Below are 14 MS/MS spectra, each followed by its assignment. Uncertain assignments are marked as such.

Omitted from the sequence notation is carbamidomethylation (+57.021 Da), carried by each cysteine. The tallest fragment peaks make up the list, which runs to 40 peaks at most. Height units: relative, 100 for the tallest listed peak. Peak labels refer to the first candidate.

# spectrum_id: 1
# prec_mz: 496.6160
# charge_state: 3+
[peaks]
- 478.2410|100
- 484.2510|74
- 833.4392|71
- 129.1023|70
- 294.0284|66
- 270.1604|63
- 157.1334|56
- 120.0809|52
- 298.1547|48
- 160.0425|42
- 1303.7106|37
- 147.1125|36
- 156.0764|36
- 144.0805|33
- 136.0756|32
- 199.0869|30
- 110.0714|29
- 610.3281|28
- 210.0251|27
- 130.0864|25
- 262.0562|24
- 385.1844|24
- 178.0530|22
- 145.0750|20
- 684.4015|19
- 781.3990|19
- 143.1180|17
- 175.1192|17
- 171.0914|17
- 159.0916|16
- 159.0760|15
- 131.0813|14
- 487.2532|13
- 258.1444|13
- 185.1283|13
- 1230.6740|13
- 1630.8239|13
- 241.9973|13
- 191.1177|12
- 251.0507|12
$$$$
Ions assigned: H immonium (110.07) | y1-H2O+ (129.10) | y1-NH3+ (130.09) | y1+ (147.11) | a2+ (157.13) | b2+ (185.13) | y12+ (1303.71)
Likeliest peptide: AIAGHQHLTLDALK
How sure: tentative, 60%

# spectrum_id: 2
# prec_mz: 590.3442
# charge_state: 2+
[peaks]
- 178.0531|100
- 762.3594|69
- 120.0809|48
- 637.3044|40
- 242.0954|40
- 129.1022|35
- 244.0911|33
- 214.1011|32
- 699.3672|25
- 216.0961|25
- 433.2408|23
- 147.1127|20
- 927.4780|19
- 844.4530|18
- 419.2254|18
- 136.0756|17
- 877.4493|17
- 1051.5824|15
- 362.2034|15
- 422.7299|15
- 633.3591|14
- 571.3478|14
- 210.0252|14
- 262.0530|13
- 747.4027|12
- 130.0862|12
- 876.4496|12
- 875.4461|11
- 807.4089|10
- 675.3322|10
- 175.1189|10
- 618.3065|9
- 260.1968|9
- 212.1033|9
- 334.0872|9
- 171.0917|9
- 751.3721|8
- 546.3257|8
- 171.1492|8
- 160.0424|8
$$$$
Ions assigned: y1-H2O+ (129.10) | y1-NH3+ (130.09) | Y immonium (136.08) | y1+ (147.11) | y2+ (260.20) | b7+ (807.41) | y9+ (1051.58)
Likeliest peptide: KPTMSYVILK
How sure: fairly confident, 90%
Formula: C55H94N12O14S
Precursor mass error: +0.4 ppm
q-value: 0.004

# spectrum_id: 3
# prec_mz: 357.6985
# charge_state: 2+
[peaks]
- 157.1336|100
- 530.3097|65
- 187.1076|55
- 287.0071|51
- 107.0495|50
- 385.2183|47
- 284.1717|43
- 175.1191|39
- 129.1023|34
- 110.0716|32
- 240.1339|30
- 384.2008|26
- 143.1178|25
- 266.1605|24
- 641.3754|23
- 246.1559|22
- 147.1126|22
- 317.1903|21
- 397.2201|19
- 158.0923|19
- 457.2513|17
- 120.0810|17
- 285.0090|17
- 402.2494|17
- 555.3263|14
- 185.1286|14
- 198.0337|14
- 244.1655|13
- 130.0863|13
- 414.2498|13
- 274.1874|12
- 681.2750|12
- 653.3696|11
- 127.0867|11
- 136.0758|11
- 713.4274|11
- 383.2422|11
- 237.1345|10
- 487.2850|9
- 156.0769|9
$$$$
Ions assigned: y1-NH3+ (158.09) | y1+ (175.12) | y2+ (246.16) | y4-NH3+ (385.22) | y4+ (402.25)
Likeliest peptide: TGPGGVAR
How sure: leaning, 75%
Other candidates: DKGPAAR [doubtful, 10%]

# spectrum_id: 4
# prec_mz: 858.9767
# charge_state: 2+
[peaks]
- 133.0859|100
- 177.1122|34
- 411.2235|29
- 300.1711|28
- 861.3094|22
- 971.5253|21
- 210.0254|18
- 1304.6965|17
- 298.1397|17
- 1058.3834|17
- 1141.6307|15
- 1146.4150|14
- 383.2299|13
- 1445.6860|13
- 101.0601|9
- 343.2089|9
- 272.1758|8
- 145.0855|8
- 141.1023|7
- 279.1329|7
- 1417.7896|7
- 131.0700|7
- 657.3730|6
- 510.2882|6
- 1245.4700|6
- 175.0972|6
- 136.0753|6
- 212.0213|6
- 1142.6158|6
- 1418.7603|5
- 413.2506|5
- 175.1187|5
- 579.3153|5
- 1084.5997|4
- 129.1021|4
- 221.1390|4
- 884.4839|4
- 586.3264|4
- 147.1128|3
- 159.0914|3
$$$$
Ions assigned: Y immonium (136.08) | W immonium (159.09) | y1+ (175.12) | a2+ (272.18) | b2+ (300.17) | y3+ (343.21) | b3+ (413.25) | y6+ (586.33) | y7+ (657.37) | y9+ (884.48) | y10+ (971.53) | y11+ (1084.60) | y12+ (1141.63) | y13+ (1304.70) | y14+ (1417.79)
Likeliest peptide: IWIYGISNLASGVPAR
How sure: confident, 99%
Formula: C80H125N21O21
Precursor mass error: +1.7 ppm
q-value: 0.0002

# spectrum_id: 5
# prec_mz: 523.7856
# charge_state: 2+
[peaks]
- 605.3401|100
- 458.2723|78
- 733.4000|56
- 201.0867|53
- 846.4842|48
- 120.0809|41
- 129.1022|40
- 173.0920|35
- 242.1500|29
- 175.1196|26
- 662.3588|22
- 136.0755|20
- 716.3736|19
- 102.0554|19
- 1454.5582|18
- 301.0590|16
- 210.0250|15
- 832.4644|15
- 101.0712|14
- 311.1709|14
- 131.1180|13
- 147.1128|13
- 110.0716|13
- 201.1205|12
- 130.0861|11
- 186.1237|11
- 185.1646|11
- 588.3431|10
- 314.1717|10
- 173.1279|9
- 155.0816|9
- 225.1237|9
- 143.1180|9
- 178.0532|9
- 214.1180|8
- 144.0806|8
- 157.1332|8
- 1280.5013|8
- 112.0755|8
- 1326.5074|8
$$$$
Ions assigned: Q immonium (101.07) | E immonium (102.06) | F immonium (120.08) | a2+ (173.09) | y1+ (175.12) | b2+ (201.09) | int. LQ (242.15) | b3+ (314.17) | y4+ (458.27) | y5+ (605.34) | y6-NH3+ (716.37) | y6+ (733.40) | y7+ (846.48)
Likeliest peptide: AELQFPVSR
How sure: confident, 99%
Formula: C47H75N13O14
Precursor mass error: +1.0 ppm
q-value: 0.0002

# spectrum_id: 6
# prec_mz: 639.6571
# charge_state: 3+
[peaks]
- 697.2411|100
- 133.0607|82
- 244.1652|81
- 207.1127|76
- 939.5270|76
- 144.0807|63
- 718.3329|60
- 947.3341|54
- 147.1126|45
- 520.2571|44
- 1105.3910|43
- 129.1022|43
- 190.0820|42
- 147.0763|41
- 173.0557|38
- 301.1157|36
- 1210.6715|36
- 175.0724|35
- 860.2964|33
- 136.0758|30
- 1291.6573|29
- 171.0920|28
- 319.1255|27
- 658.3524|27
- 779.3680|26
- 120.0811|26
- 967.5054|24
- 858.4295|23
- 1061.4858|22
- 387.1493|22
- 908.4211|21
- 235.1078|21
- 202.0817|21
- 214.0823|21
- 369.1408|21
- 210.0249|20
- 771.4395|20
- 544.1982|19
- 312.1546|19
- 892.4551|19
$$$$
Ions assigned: F immonium (120.08) | y1-H2O+ (129.10) | y1+ (147.11) | y3-H2O++ (171.09) | a2+ (207.11) | b2+ (235.11) | y2+ (244.17) | int. SPSD (387.15) | y11+ (1210.67)
Likeliest peptide: SFSNVGDPEIIKSPSDPK
How sure: tentative, 60%

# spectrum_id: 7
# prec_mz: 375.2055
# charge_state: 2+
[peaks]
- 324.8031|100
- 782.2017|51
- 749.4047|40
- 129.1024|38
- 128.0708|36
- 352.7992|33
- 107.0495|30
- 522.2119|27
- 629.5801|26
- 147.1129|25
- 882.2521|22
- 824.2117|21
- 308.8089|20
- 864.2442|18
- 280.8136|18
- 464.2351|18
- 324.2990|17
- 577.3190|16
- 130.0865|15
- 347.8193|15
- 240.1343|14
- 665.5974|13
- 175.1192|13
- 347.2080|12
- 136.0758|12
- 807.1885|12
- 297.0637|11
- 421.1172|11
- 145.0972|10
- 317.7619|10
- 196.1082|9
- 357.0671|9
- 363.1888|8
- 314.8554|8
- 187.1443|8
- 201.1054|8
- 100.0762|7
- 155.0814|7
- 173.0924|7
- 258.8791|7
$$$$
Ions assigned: y1-H2O+ (129.10) | y1-NH3+ (130.09) | a2+ (145.10) | y1+ (147.11) | b2-H2O+ (155.08) | b2+ (173.09) | y3+ (363.19) | y4+ (464.24) | y5+ (577.32) | precursor+ (749.40)
Likeliest peptide: ATLTTDK
How sure: fairly confident, 90%
Formula: C31H56N8O13
Precursor mass error: -0.3 ppm
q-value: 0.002

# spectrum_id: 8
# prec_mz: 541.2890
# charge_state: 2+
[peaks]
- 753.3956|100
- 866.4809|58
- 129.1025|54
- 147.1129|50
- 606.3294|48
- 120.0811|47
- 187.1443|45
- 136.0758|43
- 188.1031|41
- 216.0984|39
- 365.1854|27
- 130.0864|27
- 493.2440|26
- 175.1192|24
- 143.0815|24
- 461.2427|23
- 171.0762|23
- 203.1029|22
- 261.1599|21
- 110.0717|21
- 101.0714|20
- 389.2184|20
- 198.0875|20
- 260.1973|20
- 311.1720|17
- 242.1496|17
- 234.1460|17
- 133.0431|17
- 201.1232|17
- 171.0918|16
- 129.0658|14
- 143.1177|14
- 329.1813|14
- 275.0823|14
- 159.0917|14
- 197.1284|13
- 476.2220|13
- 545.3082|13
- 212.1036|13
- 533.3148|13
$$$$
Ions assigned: Q immonium (101.07) | F immonium (120.08) | y1-H2O+ (129.10) | y1-NH3+ (130.09) | y1+ (147.11) | a2+ (188.10) | b2-H2O+ (198.09) | b2+ (216.10) | y2+ (234.15) | int. LQ (242.15) | int. LF (261.16) | b3-H2O+ (311.17) | b3+ (329.18) | y3+ (365.19) | int. FLQ (389.22) | y4-NH3+ (476.22) | y4+ (493.24) | y5+ (606.33) | y6+ (753.40) | y7+ (866.48)
Likeliest peptide: NTLFLQMSK
How sure: confident, 99%
Formula: C48H80N12O14S
Precursor mass error: -0.3 ppm
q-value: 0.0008

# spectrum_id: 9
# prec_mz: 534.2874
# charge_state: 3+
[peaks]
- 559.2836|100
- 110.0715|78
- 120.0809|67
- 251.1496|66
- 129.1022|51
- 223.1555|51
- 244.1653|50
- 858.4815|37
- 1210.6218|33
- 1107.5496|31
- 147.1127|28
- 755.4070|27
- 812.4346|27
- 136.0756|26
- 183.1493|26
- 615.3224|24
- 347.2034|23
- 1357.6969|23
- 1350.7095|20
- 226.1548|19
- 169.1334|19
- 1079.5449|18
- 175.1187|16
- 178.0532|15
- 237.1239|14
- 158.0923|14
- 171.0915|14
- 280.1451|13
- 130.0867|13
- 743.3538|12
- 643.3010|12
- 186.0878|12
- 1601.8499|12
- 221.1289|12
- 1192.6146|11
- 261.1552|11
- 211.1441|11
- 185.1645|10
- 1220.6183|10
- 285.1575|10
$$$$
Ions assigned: H immonium (110.07) | F immonium (120.08) | y1-H2O+ (129.10) | y1-NH3+ (130.09) | Y immonium (136.08) | y1+ (147.11) | a2+ (223.16) | y2-H2O+ (226.15) | y2+ (244.17) | b2+ (251.15) | y7+ (858.48) | b10-H2O+ (1192.61) | b10+ (1210.62) | y11+ (1350.71) | b11+ (1357.70)
Likeliest peptide: HLTYLDDRPVFPK
How sure: fairly confident, 90%
Formula: C75H113N19O20
Precursor mass error: -0.3 ppm
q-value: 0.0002

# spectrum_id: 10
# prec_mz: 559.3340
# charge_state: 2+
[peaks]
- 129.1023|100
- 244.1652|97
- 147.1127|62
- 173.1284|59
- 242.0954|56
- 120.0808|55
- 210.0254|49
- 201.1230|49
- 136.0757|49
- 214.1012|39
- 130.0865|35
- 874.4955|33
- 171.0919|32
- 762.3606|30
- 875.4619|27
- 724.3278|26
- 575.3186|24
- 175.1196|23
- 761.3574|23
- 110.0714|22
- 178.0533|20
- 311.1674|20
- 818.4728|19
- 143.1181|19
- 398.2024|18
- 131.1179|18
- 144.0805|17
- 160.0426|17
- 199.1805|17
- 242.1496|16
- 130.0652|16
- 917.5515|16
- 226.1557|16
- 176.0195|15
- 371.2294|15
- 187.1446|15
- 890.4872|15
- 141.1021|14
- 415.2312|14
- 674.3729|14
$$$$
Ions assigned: F immonium (120.08) | y1-H2O+ (129.10) | y1-NH3+ (130.09) | y1+ (147.11) | a2+ (173.13) | b2+ (201.12) | y2-H2O+ (226.16) | y2+ (244.17) | b4+ (371.23) | y7+ (818.47) | b8+ (874.50) | y8+ (917.55)
Likeliest peptide: SIVAFLKDPK
How sure: confident, 99%
Formula: C53H88N12O14
Precursor mass error: -0.8 ppm
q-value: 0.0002

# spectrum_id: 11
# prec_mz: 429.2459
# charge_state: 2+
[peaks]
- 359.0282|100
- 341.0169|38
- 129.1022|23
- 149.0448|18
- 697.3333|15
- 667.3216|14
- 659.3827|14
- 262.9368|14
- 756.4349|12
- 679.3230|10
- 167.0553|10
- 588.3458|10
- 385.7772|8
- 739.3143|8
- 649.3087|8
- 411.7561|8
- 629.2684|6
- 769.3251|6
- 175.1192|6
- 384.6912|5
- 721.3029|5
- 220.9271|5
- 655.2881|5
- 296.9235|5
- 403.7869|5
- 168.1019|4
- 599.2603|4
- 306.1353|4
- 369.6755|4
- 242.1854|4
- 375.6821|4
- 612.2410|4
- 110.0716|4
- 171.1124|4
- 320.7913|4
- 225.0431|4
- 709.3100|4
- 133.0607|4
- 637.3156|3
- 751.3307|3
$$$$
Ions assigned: a2+ (171.11) | y1+ (175.12) | y5+ (588.35) | y6+ (659.38) | y7+ (756.43)
Likeliest peptide: TPATQAIR
How sure: fairly confident, 90%
Formula: C36H64N12O12
Precursor mass error: +0.7 ppm
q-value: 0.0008

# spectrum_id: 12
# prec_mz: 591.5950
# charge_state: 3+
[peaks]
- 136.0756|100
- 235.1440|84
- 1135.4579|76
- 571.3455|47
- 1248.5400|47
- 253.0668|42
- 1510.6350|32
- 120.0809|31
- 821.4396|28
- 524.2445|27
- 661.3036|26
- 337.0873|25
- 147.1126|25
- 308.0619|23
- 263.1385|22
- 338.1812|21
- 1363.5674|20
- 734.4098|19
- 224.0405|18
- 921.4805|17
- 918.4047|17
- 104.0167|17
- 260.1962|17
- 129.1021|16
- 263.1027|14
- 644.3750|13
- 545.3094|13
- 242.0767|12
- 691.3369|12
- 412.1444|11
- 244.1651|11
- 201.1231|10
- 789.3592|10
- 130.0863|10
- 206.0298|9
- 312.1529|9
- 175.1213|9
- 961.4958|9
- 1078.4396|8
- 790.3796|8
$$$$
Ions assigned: F immonium (120.08) | Y immonium (136.08) | y1+ (175.12) | a2+ (235.14) | int. FD (263.10) | b2+ (263.14) | y2+ (338.18) | y4+ (524.24) | y5+ (661.30) | y6+ (789.36) | y7+ (918.40) | y8+ (1078.44) | y9+ (1135.46) | y10+ (1248.54) | y11+ (1363.57) | y12+ (1510.64)
Likeliest peptide: YVFDIGCEQHGEYR
How sure: confident, 99%
Formula: C78H109N21O25S
Precursor mass error: +0.4 ppm
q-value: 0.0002

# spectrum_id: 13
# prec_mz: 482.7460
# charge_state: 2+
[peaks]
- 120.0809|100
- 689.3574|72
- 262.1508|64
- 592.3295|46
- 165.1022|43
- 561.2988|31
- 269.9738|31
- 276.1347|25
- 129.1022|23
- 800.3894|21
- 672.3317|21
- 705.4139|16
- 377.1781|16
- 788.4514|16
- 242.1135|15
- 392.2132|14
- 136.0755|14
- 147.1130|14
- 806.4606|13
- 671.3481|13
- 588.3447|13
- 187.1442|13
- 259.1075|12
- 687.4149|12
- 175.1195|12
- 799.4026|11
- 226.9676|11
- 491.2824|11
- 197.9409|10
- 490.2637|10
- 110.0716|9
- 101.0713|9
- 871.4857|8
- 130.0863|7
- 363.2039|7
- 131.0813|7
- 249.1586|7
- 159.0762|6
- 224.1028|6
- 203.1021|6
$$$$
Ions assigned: Q immonium (101.07) | F immonium (120.08) | y1+ (175.12) | b3+ (276.13) | y4+ (561.30) | y5-H2O+ (671.35) | y5-NH3+ (672.33) | y5+ (689.36) | y7-H2O+ (799.40) | y7-NH3+ (800.39)
Likeliest peptide: FGAQEEKR
How sure: fairly confident, 90%
Formula: C41H65N13O14
Precursor mass error: +0.1 ppm
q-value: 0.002

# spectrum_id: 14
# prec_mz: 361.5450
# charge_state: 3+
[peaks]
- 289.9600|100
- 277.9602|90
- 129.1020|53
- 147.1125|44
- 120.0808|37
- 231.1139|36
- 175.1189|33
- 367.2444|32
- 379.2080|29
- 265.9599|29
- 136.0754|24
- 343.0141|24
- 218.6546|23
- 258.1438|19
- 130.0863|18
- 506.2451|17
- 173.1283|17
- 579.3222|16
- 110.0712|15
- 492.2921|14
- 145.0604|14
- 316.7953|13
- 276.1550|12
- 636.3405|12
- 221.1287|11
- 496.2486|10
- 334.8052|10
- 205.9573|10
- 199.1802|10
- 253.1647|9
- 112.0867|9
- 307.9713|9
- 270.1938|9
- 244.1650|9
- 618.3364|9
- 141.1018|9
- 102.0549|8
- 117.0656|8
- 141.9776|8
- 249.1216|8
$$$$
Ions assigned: E immonium (102.05) | R-NH3 immonium (112.09) | y1-H2O+ (129.10) | y1-NH3+ (130.09) | y1+ (147.11) | b3-H2O++ (175.12) | b2-NH3+ (253.16) | y2-H2O+ (258.14) | b2+ (270.19) | y2+ (276.16) | b3+ (367.24) | y4+ (506.25)
Likeliest peptide: IRPPLTEEK
How sure: confident, 99%
Formula: C48H83N13O15
Precursor mass error: +0.0 ppm
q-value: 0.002

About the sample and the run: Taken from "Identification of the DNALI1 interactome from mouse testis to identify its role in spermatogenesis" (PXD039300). Sample organism: Mus musculus. For digestion, trypsin was used. Processing: isotope clusters collapsed and converted to charge 1; other peaks left as measured.